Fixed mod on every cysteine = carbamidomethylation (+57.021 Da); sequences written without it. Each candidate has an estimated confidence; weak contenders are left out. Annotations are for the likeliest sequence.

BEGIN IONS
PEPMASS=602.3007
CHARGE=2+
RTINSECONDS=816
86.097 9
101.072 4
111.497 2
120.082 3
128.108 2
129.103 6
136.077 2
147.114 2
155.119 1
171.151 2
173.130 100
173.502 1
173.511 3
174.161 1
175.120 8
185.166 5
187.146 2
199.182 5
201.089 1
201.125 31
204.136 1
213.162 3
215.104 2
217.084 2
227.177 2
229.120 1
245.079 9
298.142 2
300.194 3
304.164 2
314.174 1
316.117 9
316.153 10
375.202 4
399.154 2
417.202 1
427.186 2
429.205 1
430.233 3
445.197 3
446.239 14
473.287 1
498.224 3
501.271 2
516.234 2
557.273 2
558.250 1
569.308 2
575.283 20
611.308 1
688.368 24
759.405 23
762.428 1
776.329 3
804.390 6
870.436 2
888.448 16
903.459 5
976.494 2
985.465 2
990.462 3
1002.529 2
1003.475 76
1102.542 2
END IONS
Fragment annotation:
175.120 → y1
304.164 → y2
375.202 → y3
446.239 → y4
575.283 → y5
688.368 → y6
759.405 → y7
888.448 → y8
1003.475 → y9
1102.542 → y10
201.125 → b2
316.153 → b3
445.197 → b4
516.234 → b5
557.273 → y5-H2O
558.250 → y5-NH3
870.436 → y8-H2O
985.465 → y9-H2O
298.142 → b3-H2O
427.186 → b4-H2O
498.224 → b5-H2O
611.308 → b6-H2O
173.130 → a2
417.202 → a4
201.089 → int. EA
215.104 → int. VD
217.084 → int. DE-CO
245.079 → int. DE
314.174 → int. EAL
316.117 → int. DEA
86.097 → immonium L/I
Possible identities:
#1 TVDEALEAAER - very high, 99%
PTMs: none; Elemental formula: C49H82N14O21; Theoretical neutral mass: 1202.5779 Da; Mass error: +7.4 ppm; Explained intensity: 82%; Bonds covered: 10 of 10; Species: Saccharomyces cerevisiae; Neutral mass: 1202.587 Da

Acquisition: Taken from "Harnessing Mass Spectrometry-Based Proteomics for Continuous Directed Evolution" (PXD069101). The sample is from Saccharomyces cerevisiae. Recorded for this sample: method: nano C18 LC, Orbitrap Fusion DDA, label-free. enzyme=trypsin. Fragmentation | HCD.